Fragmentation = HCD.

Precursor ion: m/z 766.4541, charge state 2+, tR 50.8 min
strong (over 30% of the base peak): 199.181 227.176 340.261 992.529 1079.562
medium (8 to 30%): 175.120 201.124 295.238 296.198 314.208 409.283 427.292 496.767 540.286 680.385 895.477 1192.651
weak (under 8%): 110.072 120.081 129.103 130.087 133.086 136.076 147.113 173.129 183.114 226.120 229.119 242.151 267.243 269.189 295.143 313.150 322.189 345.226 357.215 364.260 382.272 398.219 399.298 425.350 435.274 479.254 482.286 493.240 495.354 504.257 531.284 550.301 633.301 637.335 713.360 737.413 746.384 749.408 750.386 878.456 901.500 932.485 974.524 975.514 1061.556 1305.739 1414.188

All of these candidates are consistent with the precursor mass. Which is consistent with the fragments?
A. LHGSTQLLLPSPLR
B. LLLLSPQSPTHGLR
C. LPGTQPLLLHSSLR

B
b and y ions with a match: 2 for A, 13 for B and 1 for C.

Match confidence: 99%
Annotated peaks: 110.072: immonium H, 173.129: int LS-CO, 175.120: y1, 183.114: int LS-H2O, 199.181: a2, 201.124: int LS, 226.120: int PQ, 227.176: b2, 295.143: int SPQ-H2O, 296.198: int LLS-H2O, 313.150: int SPQ, 314.208: int LLS, 340.261: b3, 345.226: y3, 427.292: int LLLS, 482.286: y4, 496.767: y9++, 531.284: y10-H2O++, 540.286: y10++, 680.385: y6, 749.408: y7-H2O, 750.386: y7-NH3, 878.456: y8-NH3, 895.477: y8, 974.524: y9-H2O, 975.514: y9-NH3, 992.529: y9, 1061.556: y10-H2O, 1079.562: y10, 1192.651: y11, 1305.739: y12